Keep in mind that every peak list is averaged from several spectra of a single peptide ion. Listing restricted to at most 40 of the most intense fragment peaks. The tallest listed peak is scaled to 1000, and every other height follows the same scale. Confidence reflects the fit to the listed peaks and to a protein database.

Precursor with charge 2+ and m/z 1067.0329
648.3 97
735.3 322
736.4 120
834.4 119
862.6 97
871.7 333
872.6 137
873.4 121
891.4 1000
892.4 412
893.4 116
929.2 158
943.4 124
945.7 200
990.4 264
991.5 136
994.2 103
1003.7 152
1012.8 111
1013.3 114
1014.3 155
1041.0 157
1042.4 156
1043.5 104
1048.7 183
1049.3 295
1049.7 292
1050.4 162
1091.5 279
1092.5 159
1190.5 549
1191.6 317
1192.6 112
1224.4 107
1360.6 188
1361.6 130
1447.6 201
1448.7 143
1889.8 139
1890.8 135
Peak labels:
y6 735.3
y6+i 736.4
y7 834.4
y16-H2O²⁺ 862.6
y16²⁺ 871.7
y8 891.4
y8+i 892.4
y17²⁺ 929.2
b8 943.4
y9 990.4
y9+i 991.5
b9 1042.4
b9+i 1043.5
y10 1091.5
y10+i 1092.5
y11 1190.5
y11+i 1191.6
y13 1360.6
y13+i 1361.6
y14 1447.6
y14+i 1448.7
b17 1889.8
b17+i 1890.8
Hits: {"YLDFFSGIVTVGVGHC[Carbamidomethyl]HPK": "near certain, 99%"}
Modifications: carbamidomethylation on C16; Formula: C99H145N25O26S; Calculated monoisotopic mass: 2132.0513 Da; Organism: Rattus norvegicus

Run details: The sample derives from Rattus norvegicus. Frag. method: CID. Fragments were measured at unit resolution, so match them within 0.5 m/z.